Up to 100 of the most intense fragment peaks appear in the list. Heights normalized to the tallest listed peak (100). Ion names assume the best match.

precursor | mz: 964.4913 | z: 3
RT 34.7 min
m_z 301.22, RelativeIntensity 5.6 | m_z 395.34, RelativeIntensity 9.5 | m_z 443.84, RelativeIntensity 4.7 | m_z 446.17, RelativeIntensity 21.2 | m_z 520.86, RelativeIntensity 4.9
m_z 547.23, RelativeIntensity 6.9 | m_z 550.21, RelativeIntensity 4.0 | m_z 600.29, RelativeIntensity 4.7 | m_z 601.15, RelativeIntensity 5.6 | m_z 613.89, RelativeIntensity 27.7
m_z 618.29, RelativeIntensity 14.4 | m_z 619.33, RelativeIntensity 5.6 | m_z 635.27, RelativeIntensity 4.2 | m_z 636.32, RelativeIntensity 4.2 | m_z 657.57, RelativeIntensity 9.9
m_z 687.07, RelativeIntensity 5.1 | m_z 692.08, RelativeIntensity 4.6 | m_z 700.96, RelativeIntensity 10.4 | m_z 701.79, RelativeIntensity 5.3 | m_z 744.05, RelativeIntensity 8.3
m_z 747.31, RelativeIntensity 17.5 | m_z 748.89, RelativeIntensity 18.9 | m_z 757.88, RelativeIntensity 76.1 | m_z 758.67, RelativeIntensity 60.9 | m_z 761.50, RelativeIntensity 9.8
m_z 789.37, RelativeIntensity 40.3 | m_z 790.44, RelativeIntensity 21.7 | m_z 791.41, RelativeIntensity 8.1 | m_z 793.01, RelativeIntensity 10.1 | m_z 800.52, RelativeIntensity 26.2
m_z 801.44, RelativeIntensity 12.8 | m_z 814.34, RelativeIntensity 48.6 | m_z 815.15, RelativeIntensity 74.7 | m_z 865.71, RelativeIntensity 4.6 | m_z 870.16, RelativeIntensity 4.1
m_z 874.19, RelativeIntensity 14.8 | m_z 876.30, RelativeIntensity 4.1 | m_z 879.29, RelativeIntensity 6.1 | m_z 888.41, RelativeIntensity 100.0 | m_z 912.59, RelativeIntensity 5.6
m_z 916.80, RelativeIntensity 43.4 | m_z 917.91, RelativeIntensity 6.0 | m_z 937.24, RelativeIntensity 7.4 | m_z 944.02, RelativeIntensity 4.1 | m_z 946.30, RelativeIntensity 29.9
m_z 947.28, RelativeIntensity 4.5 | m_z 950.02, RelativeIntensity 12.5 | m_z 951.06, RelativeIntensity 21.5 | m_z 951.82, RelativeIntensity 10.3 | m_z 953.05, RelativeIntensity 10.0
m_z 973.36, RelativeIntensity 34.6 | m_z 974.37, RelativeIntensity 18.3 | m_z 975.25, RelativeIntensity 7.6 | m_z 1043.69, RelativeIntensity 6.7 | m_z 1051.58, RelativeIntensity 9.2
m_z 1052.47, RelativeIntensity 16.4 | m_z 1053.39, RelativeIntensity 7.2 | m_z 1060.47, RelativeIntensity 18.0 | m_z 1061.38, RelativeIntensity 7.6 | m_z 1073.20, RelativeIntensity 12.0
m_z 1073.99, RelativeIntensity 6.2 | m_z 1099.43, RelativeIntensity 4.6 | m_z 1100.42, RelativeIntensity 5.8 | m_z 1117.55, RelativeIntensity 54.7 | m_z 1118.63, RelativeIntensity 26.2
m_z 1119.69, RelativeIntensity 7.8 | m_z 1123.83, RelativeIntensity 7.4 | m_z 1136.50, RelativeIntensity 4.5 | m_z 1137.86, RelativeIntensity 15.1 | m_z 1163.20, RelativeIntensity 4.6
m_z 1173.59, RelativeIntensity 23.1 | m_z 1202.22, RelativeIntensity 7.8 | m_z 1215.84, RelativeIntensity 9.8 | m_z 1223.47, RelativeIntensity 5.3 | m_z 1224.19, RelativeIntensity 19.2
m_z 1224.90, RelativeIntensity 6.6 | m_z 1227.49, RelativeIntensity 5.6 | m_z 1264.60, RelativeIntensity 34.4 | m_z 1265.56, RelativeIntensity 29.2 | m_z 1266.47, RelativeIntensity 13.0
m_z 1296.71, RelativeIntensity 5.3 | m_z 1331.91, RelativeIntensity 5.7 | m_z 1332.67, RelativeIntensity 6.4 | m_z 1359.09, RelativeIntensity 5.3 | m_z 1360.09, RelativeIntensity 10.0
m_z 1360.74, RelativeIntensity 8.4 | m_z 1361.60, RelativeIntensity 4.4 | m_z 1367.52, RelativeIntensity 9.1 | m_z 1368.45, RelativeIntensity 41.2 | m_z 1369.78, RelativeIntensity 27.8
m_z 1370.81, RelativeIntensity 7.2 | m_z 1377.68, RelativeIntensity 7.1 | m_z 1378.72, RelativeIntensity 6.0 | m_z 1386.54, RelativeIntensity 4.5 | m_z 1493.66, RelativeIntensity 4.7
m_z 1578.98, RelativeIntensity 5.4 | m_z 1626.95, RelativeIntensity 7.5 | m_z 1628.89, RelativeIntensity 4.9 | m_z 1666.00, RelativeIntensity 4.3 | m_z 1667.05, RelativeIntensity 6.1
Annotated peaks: y4 at 446.17 | y5 +T at 547.23 | y6 +A at 618.29 | y7 +E at 747.31 | y8 +E at 876.30 | y9 +P at 973.36 | y10 +S at 1060.47 | y11 +G at 1117.55 | y12 +F at 1264.60 | y13 +L at 1377.68 | y21++ at 1052.47 | b1 +[TMT6plex]-A at 301.22 | b3 +MK[TMT6plex] at 789.37 | b3++ at 395.34 | b4++ +P at 443.84 | b6++ +PG at 520.86 | b8++ +GE at 613.89 | b9++ +S at 657.57 | b10++ +S at 700.96 | b11++ +N at 757.88 | b12++ +L at 814.34 | b13++ +F at 888.41 | b14++ +G at 916.80 | b17++ +SPE at 1073.20 | b18++ +E at 1137.86 | b19++ +A at 1173.59 | b23++ at 1359.09 | y6-H2O at 600.29 | y11-H2O at 1099.43 | y11-NH3 at 1100.42 | b15-H2O++ at 951.06 | a3 at 761.50 | y6 13C at 619.33 | b3 13C at 790.44 | y9 13C at 974.37 | y10 13C at 1061.38 | y11 13C at 1118.63 | y12 13C at 1265.56 | y13 13C at 1378.72
Putative peptide: [TMT6plex]-AMK[TMT6plex]PPGGESSNLFGSPEEATPSSR, probability 99%
Modified residues: a TMT 6/10/11-plex tag on the N-terminus and a TMT 6/10/11-plex tag on K3; Molecular formula: C118[13C]8H201N31[15N]2O42S; Calculated mass: 2890.4537 Da; Precursor error: -0.6 ppm; Share of listed intensity explained: 55%; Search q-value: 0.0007

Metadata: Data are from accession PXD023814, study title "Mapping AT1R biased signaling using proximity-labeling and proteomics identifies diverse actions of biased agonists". Taxon: Homo sapiens. The study maps proteins near the angiotensin II type 1 receptor (AT1R) after stimulation with six ligands of different bias (full agonist, partial agonist, G protein-biased and beta-arrestin-biased agonists) at 90 s, 10 min and 60 min, using APEX peroxidase proximity labeling in receptor-overexpressing cells. Biotinylated proteins were enriched and quantified by multiplexed TMT proteomics, with four independent experiments per time point. Proteolytic enzyme: trypsin. Fragmentation was done with CID. MS2 resolution: low (0.5 m/z tolerance).